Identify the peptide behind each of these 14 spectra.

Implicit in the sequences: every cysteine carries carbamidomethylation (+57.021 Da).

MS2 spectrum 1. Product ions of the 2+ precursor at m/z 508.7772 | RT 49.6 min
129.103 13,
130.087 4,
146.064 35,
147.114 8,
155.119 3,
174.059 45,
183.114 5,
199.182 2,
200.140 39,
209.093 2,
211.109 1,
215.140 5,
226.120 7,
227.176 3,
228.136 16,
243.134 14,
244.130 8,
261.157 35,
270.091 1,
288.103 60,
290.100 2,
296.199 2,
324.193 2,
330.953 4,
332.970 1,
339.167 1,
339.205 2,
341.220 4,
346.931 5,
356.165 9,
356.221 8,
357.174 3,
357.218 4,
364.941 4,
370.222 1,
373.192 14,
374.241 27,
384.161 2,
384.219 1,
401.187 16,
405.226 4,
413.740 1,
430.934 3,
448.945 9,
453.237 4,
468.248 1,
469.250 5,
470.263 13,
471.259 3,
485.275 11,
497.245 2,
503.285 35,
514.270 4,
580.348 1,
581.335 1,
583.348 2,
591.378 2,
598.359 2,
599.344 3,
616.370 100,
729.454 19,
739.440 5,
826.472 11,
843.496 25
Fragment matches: 147.114 [y1 +K] | 261.157 [y2 +N] | 374.241 [y3 +I] | 503.285 [y4 +E] | 616.370 [y5 +L] | 729.454 [y6 +I] | 843.496 [y7 +N] | 174.059 [b1 +[Acetyl]-M] | 288.103 [b2 +N] | 401.187 [b3 +I] | 514.270 [b4 +L] | 129.103 [y1-H2O] | 130.087 [y1-NH3] | 244.130 [y2-NH3] | 357.218 [y3-NH3] | 485.275 [y4-H2O] | 598.359 [y5-H2O] | 599.344 [y5-NH3] | 826.472 [y7-NH3] | 413.740 [y7-NH3²⁺] | 270.091 [b2-H2O] | 384.161 [b3-NH3] | 497.245 [b4-NH3] | 146.064 [a1] | 373.192 [a3] | 199.182 [int(IL-CO)] | 200.140 [int(NI-CO)] | 215.140 [int(LE-CO)] | 227.176 [int(IL)] | 228.136 [int(NI)] | 243.134 [int(LE)] | 341.220 [int(NIL)] | 356.221 [int(ILE)] | 470.263 [int(NILE)]
Call: [Acetyl]-MNILEINK (confidence 99%)
Mods: acetylation on the N-terminus
Calculated mass: 1015.5372 Da
Cleavages seen: 7 of 7
Protein's organism: Homo sapiens
Residues the ladder does not order: none

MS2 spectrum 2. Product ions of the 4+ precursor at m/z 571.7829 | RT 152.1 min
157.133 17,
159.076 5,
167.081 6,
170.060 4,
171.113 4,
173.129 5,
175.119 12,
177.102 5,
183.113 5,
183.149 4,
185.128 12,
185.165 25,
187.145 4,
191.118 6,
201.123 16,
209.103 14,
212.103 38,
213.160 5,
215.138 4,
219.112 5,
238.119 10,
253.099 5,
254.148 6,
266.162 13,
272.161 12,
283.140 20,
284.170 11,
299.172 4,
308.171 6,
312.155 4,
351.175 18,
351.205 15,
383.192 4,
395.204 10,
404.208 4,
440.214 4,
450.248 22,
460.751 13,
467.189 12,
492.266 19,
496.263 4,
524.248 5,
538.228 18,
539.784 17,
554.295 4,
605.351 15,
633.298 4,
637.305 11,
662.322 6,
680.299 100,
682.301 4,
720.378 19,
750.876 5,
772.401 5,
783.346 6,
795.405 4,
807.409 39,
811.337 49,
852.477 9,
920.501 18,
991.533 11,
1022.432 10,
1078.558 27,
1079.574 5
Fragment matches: 284.170 [y2 +HK] | 492.266 [y4 +HA] | 605.351 [y5 +L] | 720.378 [y6 +D] | 807.409 [y7 +S] | 404.208 [y7²⁺] | 920.501 [y8 +L] | 460.751 [y8²⁺] | 991.533 [y9 +A] | 496.263 [y9²⁺] | 1078.558 [y10 +S] | 539.784 [y10²⁺] | 351.175 [b3 +[Carbamyl]-VAH] | 450.248 [b4 +V] | 283.140 [b5²⁺ +D] | 680.299 [b6 +D] | 811.337 [b7 +M] | 1022.432 [b9 +PN] | 266.162 [y2-H2O] | 395.204 [y7-H2O²⁺] | 538.228 [b10-H2O²⁺] | 783.346 [a7] | 157.133 [int(AL-CO)] | 159.076 [int(SA)] | 173.129 [int(LS-CO)] | 183.113 [int(LS-H2O)] | 185.128 [int(AL)] | 201.123 [int(LS)] | 209.103 [int(AH)] | 212.103 [int(PN)] | 254.148 [int(ALS-H2O)] | 272.161 [int(ALS)] | 299.172 [int(NAL)] | 308.171 [int(AHV)] | 467.189 [int(HVDD)] | 554.295 [int(PNALSA)]
Call: [Carbamyl]-VAHVDDMPNALSALSDLHAHK (confidence 99%)
Mods: carbamylation on the N-terminus
Calculated mass: 2283.1066 Da
Cleavages seen: 14 of 20
Protein's organism: Homo sapiens
Residues the ladder does not order: V1-H3, P8-N9, A10-L11, H18-A19, H20-K21

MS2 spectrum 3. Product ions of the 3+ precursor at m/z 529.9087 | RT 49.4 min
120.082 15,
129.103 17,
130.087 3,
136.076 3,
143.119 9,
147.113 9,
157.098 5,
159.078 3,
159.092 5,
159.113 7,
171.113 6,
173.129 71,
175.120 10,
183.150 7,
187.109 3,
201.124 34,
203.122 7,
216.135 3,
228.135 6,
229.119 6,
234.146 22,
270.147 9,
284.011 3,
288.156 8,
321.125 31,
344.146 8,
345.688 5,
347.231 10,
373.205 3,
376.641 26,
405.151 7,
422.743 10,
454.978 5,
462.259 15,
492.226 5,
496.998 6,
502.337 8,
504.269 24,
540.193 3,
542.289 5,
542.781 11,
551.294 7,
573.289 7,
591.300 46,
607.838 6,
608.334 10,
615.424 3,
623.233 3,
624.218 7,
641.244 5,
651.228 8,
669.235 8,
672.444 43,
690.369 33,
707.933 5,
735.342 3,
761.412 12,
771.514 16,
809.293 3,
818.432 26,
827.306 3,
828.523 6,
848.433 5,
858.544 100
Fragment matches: 147.113 [y1 +K] | 234.146 [y2 +S] | 347.231 [y3 +I] | 462.259 [y4 +D] | 591.300 [y5 +E] | 690.369 [y6 +V] | 345.688 [y6²⁺] | 761.412 [y7 +A] | 818.432 [y8 +G] | 669.235 [b5] | 827.306 [b7 +TG] | 129.103 [y1-H2O] | 130.087 [y1-NH3] | 216.135 [y2-H2O] | 573.289 [y5-H2O] | 651.228 [b5-H2O] | 809.293 [b7-H2O] | 641.244 [a5] | 228.135 [int(GAV)] | 344.146 [int(VED)] | 120.082 [immonium F]
Call: [Acetyl]-CGFDFTGAVEDISK (confidence 99%)
Mods: acetylation on the N-terminus
Calculated mass: 1586.6923 Da
Cleavages seen: 9 of 13
Protein's organism: Homo sapiens
Residues the ladder does not order: C1-F5

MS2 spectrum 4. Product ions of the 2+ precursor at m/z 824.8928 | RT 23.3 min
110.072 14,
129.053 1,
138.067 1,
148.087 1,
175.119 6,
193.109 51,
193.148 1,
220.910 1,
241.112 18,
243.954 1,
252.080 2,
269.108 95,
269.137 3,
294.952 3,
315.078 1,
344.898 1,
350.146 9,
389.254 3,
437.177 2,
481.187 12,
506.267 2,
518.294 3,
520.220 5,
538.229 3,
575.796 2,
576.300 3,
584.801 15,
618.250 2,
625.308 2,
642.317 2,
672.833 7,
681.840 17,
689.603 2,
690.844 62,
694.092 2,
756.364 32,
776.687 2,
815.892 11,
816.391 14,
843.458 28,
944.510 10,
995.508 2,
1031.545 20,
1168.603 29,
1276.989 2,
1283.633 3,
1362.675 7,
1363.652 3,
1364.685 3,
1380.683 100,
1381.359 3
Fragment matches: 175.119 [y1 +R] | 389.254 [y3 +TL] | 518.294 [y4 +E] | 843.458 [y7 +PVE] | 944.510 [y8 +T] | 1031.545 [y9 +S] | 1168.603 [y10 +H] | 584.801 [y10²⁺] | 1283.633 [y11 +D] | 642.317 [y11²⁺] | 1380.683 [y12 +P] | 690.844 [y12²⁺] | 756.364 [y13²⁺ +M] | 269.108 [b2 +HM] | 481.187 [b4 +PD] | 618.250 [b5 +H] | 575.796 [y10-H2O²⁺] | 1362.675 [y12-H2O] | 1363.652 [y12-NH3] | 681.840 [y12-H2O²⁺] | 241.112 [a2] | 815.892 [precursor-H2O²⁺] | 816.391 [precursor-NH3²⁺] | 350.146 [int(PDH)] | 437.177 [int(PDHS)] | 538.229 [int(PDHST)] | 110.072 [immonium H] | 576.300 [y10-H2O²⁺+i]
Call: HMPDHSTPVEETLR (confidence 99%)
Mods: none
Calculated mass: 1647.7675 Da
Cleavages seen: 10 of 13
Protein's organism: Homo sapiens
Residues the ladder does not order: P8-E10, T12-L13

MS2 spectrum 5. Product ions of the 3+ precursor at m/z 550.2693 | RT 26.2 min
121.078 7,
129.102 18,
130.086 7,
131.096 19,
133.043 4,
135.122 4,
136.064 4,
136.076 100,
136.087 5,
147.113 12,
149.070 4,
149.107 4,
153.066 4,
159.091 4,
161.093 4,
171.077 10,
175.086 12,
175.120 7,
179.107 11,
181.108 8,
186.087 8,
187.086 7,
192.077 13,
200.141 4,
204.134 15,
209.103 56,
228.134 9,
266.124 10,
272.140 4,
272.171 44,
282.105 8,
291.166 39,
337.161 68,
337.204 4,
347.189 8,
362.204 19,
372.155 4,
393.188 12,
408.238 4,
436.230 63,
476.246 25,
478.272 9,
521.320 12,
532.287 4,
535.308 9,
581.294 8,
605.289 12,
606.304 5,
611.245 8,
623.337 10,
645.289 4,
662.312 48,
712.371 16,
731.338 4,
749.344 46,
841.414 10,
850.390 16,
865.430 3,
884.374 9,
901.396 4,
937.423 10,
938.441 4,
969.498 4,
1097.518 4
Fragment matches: 147.113 [y1 +K] | 204.134 [y2 +G] | 291.166 [y3 +S] | 362.204 [y4 +A] | 476.246 [y5 +N] | 605.289 [y6 +E] | 662.312 [y7 +G] | 749.344 [y8 +S] | 850.390 [y9 +T] | 937.423 [y10 +S] | 209.103 [b2 +AH] | 337.161 [b3 +Q] | 436.230 [b4 +V] | 712.371 [b6 +LY] | 129.102 [y1-H2O] | 130.086 [y1-NH3] | 645.289 [y7-NH3] | 731.338 [y8-H2O] | 532.287 [b5-NH3] | 181.108 [a2] | 408.238 [a4] | 186.087 [int(NA)] | 200.141 [int(QV-CO)] | 228.134 [int(QV)] | 266.124 [int(HQ)] | 136.076 [immonium Y]
Call: AHQVLYSTSGENASGK (confidence 99%)
Mods: none
Calculated mass: 1647.7853 Da
Cleavages seen: 13 of 15
Protein's organism: Homo sapiens
Residues the ladder does not order: A1-H2, L5-Y6

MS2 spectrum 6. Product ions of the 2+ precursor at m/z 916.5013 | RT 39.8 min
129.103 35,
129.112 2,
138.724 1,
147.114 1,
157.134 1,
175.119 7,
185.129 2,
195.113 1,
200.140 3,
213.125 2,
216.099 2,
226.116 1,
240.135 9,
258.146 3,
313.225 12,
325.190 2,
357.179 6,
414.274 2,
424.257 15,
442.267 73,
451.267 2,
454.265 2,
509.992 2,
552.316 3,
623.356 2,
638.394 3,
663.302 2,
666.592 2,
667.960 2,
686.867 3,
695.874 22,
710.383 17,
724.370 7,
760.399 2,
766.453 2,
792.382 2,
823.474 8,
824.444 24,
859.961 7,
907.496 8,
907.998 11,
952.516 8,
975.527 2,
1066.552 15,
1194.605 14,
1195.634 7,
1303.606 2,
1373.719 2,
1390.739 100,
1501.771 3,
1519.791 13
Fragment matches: 175.119 [y1 +R] | 451.267 [y3 +YI] | 552.316 [y4 +T] | 623.356 [y5 +A] | 710.383 [y6 +S] | 823.474 [y7 +I] | 952.516 [y8 +E] | 1066.552 [y9 +N] | 1194.605 [y10 +Q] | 1390.739 [y12 +PV] | 695.874 [y12²⁺] | 1519.791 [y13 +E] | 760.399 [y13²⁺] | 824.444 [y14²⁺ +K] | 859.961 [y15²⁺ +A] | 185.129 [b2 +LA] | 313.225 [b3 +K] | 442.267 [b4 +E] | 638.394 [b6 +PV] | 766.453 [b7 +Q] | 1373.719 [y12-NH3] | 686.867 [y12-H2O²⁺] | 1501.771 [y13-H2O] | 424.257 [b4-H2O] | 157.134 [a2] | 414.274 [a4] | 907.496 [precursor-H2O²⁺] | 907.998 [precursor-NH3²⁺] | 200.140 [int(AK)] | 240.135 [int(KE-H2O)] | 258.146 [int(KE)] | 325.190 [int(PVQ)] | 357.179 [int(NEI)] | 454.265 [int(KEPV)]
Call: LAKEPVQNEISATYIR (confidence 99%)
Mods: none
Calculated mass: 1830.9840 Da
Cleavages seen: 13 of 15
Protein's organism: Homo sapiens
Residues the ladder does not order: P5-V6, Y14-I15

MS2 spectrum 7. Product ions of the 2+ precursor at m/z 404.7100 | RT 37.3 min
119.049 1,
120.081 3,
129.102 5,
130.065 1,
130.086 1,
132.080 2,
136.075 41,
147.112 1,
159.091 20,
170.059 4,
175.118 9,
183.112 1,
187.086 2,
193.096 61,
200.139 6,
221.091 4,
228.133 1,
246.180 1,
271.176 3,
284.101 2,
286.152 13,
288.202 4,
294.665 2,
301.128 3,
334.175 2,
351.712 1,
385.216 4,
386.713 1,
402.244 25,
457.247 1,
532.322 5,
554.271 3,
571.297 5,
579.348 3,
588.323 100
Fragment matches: 175.118 [y1 +R] | 288.202 [y2 +I] | 402.244 [y3 +N] | 588.323 [y4 +W] | 294.665 [y4²⁺] | 221.091 [b2 +GY] | 271.176 [y2-NH3] | 385.216 [y3-NH3] | 571.297 [y4-NH3] | 286.152 [y4-NH3²⁺] | 193.096 [a2] | 200.139 [int(NI-CO)] | 228.133 [int(NI)] | 301.128 [int(WN)] | 136.075 [immonium Y] | 159.091 [immonium W]
Call: GYWNIR (confidence 90%)
Mods: none
Calculated mass: 807.4028 Da
Cleavages seen: 4 of 5
Protein's organism: Homo sapiens
Residues the ladder does not order: G1-Y2

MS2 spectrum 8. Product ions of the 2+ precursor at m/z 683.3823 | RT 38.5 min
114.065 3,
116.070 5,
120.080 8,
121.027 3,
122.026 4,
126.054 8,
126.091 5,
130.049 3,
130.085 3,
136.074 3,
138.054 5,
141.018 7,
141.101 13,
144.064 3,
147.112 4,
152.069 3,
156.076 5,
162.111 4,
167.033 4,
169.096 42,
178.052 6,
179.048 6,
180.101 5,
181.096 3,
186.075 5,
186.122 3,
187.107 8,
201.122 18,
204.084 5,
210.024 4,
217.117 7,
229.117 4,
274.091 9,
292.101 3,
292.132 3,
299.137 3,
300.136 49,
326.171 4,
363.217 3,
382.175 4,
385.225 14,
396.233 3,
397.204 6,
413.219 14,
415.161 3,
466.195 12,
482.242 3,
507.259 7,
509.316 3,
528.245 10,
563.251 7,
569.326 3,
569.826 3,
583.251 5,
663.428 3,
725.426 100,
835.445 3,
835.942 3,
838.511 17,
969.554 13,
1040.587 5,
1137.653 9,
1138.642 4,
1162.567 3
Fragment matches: 217.117 [y2 +PT] | 725.426 [y7] | 363.217 [y7²⁺] | 838.511 [y8 +L] | 969.554 [y9 +M] | 1040.587 [y10 +A] | 569.326 [y11²⁺ +P] | 229.117 [b2 +DI] | 326.171 [b3 +P] | 397.204 [b4 +A] | 528.245 [b5 +M] | 201.122 [a2] | 300.136 [int(PAM)] | 396.233 [int(PAAR)] | 413.219 [int(IPAM)] | 509.316 [int(PAARL)] | 569.826 [y11²⁺+i]
Call: DIPAMLPAARLPT (confidence 99%)
Mods: none
Calculated mass: 1364.7486 Da
Cleavages seen: 6 of 12
Protein's organism: Homo sapiens
Residues the ladder does not order: D1-I2, P7-L11, P12-T13

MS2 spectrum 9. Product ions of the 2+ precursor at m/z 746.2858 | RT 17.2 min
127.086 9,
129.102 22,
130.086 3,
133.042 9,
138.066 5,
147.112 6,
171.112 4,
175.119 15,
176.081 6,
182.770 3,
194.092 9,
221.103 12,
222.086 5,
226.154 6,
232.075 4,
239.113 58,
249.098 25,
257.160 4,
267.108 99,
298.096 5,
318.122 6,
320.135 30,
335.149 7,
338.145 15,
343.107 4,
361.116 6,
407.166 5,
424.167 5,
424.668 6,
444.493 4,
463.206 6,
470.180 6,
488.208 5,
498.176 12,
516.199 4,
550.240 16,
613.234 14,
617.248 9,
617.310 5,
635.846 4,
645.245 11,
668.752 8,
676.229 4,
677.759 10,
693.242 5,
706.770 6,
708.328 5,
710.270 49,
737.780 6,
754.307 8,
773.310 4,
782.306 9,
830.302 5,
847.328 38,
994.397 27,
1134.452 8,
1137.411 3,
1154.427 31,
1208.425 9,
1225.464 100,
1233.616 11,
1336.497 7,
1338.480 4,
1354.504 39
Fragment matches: 175.119 [y1 +R] | 335.149 [y2 +C] | 463.206 [y3 +Q] | 550.240 [y4 +S] | 710.270 [y5 +C] | 847.328 [y6 +H] | 424.167 [y6²⁺] | 994.397 [y7 +F] | 1154.427 [y8 +C] | 1225.464 [y9 +A] | 613.234 [y9²⁺] | 1354.504 [y10 +E] | 677.759 [y10²⁺] | 267.108 [b2 +HE] | 338.145 [b3 +A] | 498.176 [b4 +C] | 645.245 [b5 +F] | 782.306 [b6 +H] | 318.122 [y2-NH3] | 693.242 [y5-NH3] | 830.302 [y6-NH3] | 1336.497 [y10-H2O] | 668.752 [y10-H2O²⁺] | 249.098 [b2-H2O] | 320.135 [b3-H2O] | 239.113 [a2] | 470.180 [a4] | 617.248 [a5] | 754.307 [a6] | 737.780 [precursor-NH3²⁺] | 232.075 [int(AC)] | 298.096 [int(HC)] | 343.107 [int(EAC-H2O)] | 361.116 [int(EAC)] | 516.199 [int(ACFH)] | 133.042 [immonium C(cam)]
Call: HEACFHCSQCR (confidence 99%)
Mods: only the fixed ones
Calculated mass: 1490.5602 Da
Cleavages seen: 10 of 10
Protein's organism: Homo sapiens
Residues the ladder does not order: none

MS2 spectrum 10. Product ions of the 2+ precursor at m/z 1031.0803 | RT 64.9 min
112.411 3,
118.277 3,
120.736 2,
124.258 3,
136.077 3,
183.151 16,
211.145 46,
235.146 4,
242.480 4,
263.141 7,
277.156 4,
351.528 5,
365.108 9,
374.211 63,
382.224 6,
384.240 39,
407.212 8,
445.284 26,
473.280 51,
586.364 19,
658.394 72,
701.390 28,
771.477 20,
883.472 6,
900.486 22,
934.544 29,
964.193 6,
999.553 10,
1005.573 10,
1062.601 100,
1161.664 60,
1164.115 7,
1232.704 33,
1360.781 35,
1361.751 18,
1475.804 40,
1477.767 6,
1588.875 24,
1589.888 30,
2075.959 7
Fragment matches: 658.394 [y6] | 771.477 [y7 +L] | 934.544 [y8 +Y] | 1005.573 [y9 +A] | 1062.601 [y10 +G] | 1161.664 [y11 +V] | 1232.704 [y12 +A] | 1360.781 [y13 +Q] | 1475.804 [y14 +D] | 1588.875 [y15 +L] | 211.145 [b2 +PL] | 374.211 [b3 +Y] | 473.280 [b4 +V] | 586.364 [b5 +L] | 701.390 [b6 +D] | 900.486 [b8 +QA] | 999.553 [b9 +V] | 883.472 [b8-NH3] | 183.151 [a2] | 445.284 [a4] | 235.146 [int(YV-CO)] | 263.141 [int(YV)] | 277.156 [int(LY)] | 136.077 [immonium Y] | 1589.888 [y15+i]
Call: PLYVLDQAVGAYLPLTTAR (confidence 99%)
Mods: none
Calculated mass: 2060.1306 Da
Cleavages seen: 12 of 18
Protein's organism: Homo sapiens
Residues the ladder does not order: P1-L2, P14-R19

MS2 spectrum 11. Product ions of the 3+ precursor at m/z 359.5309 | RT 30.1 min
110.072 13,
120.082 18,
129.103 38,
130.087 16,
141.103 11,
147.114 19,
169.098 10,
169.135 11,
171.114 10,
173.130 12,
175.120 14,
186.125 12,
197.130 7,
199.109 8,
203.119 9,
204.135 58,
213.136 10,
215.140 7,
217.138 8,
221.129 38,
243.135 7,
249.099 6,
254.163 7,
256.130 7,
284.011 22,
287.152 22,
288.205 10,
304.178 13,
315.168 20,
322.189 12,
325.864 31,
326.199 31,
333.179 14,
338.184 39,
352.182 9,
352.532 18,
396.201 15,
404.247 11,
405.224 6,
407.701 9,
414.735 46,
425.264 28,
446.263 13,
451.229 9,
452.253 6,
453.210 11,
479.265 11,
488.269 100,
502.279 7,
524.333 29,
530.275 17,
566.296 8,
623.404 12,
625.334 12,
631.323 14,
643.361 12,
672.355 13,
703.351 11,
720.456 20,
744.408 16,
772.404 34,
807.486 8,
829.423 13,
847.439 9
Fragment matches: 147.114 [y1 +K] | 204.135 [y2 +G] | 333.179 [y3 +E] | 446.263 [y4 +L] | 672.355 [y6 +PQ[Deamidated]] | 414.735 [y7²⁺ +R] | 488.269 [y8²⁺ +F] | 405.224 [b3 +TFR] | 203.119 [b3²⁺] | 502.279 [b4 +P] | 631.323 [b5 +Q[Deamidated]] | 744.408 [b6 +L] | 129.103 [y1-H2O] | 130.087 [y1-NH3] | 186.125 [y2-H2O] | 315.168 [y3-H2O] | 479.265 [y8-H2O²⁺] | 221.129 [a2] | 530.275 [int(FRPQ[Deamidated])] | 120.082 [immonium F]
Call: TFRPQ[Deamidated]LEGK (confidence 99%)
Mods: deamidation on Q5
Calculated mass: 1075.5662 Da
Cleavages seen: 8 of 8
Protein's organism: Homo sapiens
Residues the ladder does not order: none

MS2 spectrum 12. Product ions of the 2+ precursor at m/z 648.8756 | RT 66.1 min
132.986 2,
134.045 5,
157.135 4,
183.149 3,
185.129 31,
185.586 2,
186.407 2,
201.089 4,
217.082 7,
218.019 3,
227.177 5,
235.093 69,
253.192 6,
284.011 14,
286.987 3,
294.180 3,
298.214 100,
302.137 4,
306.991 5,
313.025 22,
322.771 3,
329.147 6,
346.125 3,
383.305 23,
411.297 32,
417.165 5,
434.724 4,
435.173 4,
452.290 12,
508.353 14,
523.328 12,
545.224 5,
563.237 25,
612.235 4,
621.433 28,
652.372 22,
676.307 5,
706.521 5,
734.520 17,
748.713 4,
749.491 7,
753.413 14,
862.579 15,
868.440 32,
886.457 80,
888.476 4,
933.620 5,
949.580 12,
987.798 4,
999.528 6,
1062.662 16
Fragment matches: 134.045 [y1 +D] | 235.093 [y2 +T] | 435.173 [y4 +AE] | 563.237 [y5 +Q] | 886.457 [y8 +PLL] | 999.528 [y9 +L] | 185.129 [b2 +IA] | 298.214 [b3 +L] | 411.297 [b4 +L] | 508.353 [b5 +P] | 621.433 [b6 +L] | 734.520 [b7 +L] | 862.579 [b8 +Q] | 933.620 [b9 +A] | 1062.662 [b10 +E] | 217.082 [y2-H2O] | 346.125 [y3-H2O] | 417.165 [y4-H2O] | 545.224 [y5-H2O] | 868.440 [y8-H2O] | 157.135 [a2] | 383.305 [a4] | 706.521 [a7] | 201.089 [int(AE)] | 227.177 [int(LL)] | 302.137 [int(AET)] | 329.147 [int(QAE)] | 452.290 [int(PLLQ)] | 523.328 [int(PLLQA)] | 652.372 [int(PLLQAE)]
Call: IALLPLLQAETD (confidence 99%)
Mods: none
Calculated mass: 1295.7337 Da
Cleavages seen: 10 of 11
Protein's organism: Homo sapiens
Residues the ladder does not order: I1-A2

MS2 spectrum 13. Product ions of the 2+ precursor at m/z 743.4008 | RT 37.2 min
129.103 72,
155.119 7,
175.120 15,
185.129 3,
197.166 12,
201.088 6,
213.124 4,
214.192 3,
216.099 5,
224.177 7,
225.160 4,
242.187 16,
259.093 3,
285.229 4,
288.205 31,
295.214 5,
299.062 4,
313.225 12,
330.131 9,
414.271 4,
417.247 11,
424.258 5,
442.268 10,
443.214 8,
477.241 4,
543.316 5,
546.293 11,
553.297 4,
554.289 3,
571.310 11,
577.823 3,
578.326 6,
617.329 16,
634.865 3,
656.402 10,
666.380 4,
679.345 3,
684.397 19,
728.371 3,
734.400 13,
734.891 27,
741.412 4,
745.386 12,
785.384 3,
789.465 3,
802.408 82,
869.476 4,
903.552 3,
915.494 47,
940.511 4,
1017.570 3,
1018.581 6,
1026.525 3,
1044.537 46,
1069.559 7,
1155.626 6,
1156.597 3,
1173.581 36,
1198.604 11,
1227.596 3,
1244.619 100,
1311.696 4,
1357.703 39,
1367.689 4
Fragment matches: 175.120 [y1 +R] | 288.205 [y2 +L] | 417.247 [y3 +E] | 546.293 [y4 +E] | 617.329 [y5 +A] | 745.386 [y6 +Q] | 802.408 [y7 +G] | 915.494 [y8 +L] | 1044.537 [y9 +E] | 1173.581 [y10 +E] | 1244.619 [y11 +A] | 1357.703 [y12 +L] | 242.187 [b2 +KL] | 313.225 [b3 +A] | 442.268 [b4 +E] | 571.310 [b5 +E] | 684.397 [b6 +L] | 741.412 [b7 +G] | 869.476 [b8 +Q] | 940.511 [b9 +A] | 1069.559 [b10 +E] | 1198.604 [b11 +E] | 1311.696 [b12 +L] | 785.384 [y7-NH3] | 1026.525 [y9-H2O] | 1227.596 [y11-NH3] | 224.177 [b2-H2O] | 225.160 [b2-NH3] | 295.214 [b3-H2O] | 424.258 [b4-H2O] | 553.297 [b5-H2O] | 554.289 [b5-NH3] | 666.380 [b6-H2O] | 214.192 [a2] | 285.229 [a3] | 414.271 [a4] | 543.316 [a5] | 656.402 [a6] | 734.400 [precursor-H2O²⁺] | 734.891 [precursor-NH3²⁺] | 185.129 [int(LA)] | 201.088 [int(AE)] | 259.093 [int(EE)] | 330.131 [int(AEE)] | 443.214 [int(LAEE)]
Call: KLAEELGQAEELR (confidence 99%)
Mods: none
Calculated mass: 1484.7835 Da
Cleavages seen: 12 of 12
Protein's organism: Homo sapiens
Residues the ladder does not order: none

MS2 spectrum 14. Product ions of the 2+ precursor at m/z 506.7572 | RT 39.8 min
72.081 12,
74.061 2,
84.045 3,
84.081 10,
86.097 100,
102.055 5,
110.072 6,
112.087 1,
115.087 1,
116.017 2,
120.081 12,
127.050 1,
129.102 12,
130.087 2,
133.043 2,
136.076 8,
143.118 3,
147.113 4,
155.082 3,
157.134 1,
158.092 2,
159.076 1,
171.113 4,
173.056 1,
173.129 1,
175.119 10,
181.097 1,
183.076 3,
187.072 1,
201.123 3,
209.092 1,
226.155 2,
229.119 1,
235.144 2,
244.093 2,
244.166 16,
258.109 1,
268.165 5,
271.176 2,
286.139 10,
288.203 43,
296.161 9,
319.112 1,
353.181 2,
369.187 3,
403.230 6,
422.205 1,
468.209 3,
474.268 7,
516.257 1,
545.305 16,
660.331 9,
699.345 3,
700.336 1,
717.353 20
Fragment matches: 175.119 [y1 +R] | 288.203 [y2 +I] | 403.230 [y3 +D] | 474.268 [y4 +A] | 545.305 [y5 +A] | 660.331 [y6 +D] | 717.353 [y7 +G] | 183.076 [b2 +[Gln->pyro-Glu]-QA] | 296.161 [b3 +L] | 353.181 [b4 +G] | 468.209 [b5 +D] | 158.092 [y1-NH3] | 271.176 [y2-NH3] | 699.345 [y7-H2O] | 84.045 [a1] | 155.082 [a2] | 268.165 [a3] | 143.118 [int(LG-CO)] | 159.076 [int(DA-CO)] | 171.113 [int(LG)] | 173.056 [int(GD)] | 187.072 [int(DA)] | 201.123 [int(DI-CO)] | 229.119 [int(DI)] | 244.093 [int(GDA)] | 258.109 [int(DAA)] | 286.139 [int(LGD)] | 86.097 [immonium L/I] | 112.087 [immonium R-NH3]
Call: [Gln->pyro-Glu]-QALGDAADIR (confidence 99%)
Mods: cyclisation to pyroglutamate on the N-terminus
Calculated mass: 1011.4985 Da
Cleavages seen: 8 of 9
Protein's organism: Homo sapiens
Residues the ladder does not order: Q1-A2

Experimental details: The sample material stems from Homo sapiens. How were the ions fragmented? By HCD.